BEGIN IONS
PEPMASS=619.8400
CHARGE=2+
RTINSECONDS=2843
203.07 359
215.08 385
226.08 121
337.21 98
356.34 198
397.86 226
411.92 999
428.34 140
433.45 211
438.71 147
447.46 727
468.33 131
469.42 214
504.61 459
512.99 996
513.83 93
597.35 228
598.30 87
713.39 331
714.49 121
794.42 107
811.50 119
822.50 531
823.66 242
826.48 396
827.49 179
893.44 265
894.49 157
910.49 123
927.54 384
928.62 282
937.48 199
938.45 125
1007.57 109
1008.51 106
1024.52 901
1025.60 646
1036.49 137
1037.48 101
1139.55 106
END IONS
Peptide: VDPTLREPQAL
Probability correct: 99%
Alternative assignments: none
Modifications: none
Molecular formula: C54H91N15O18
Mass error: -1.0 ppm
Bond coverage: 7 of 10
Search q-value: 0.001
Observed mass: 1237.665 Da
Cleavage: one end was not made by the enzyme
Residues the ladder does not order: R6-E7, P8-Q9, A10-L11
Fragment assignments:
y2 +AL: 203.07
y4 +PQ: 428.34
y6 +RE: 713.39
y7 +L: 826.48
y8 +T: 927.54
y9 +P: 1024.52
y9++: 512.99
y10 +D: 1139.55
b2 +VD: 215.08
b7: 811.50
b9 +PQ: 1036.49
y8-NH3: 910.49
y9-NH3: 1007.57
b7-NH3: 794.42
y6 isotope: 714.49
y7 isotope: 827.49
y8 isotope: 928.62
y9 isotope: 1025.60
b9 isotope: 1037.48

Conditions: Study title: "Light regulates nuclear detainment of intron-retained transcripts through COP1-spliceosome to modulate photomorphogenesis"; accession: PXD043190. organism=Arabidopsis thaliana. Conditions of this sample: genotype: DCS6 overexpression (YFP tag); treatment: immunoprecipitation bait DCS6 (YFP tag). The protease here was trypsin. Precursors were fragmented using HCD; instrument: Orbitrap Fusion. The fragment scans are low resolution (about ±0.5 m/z).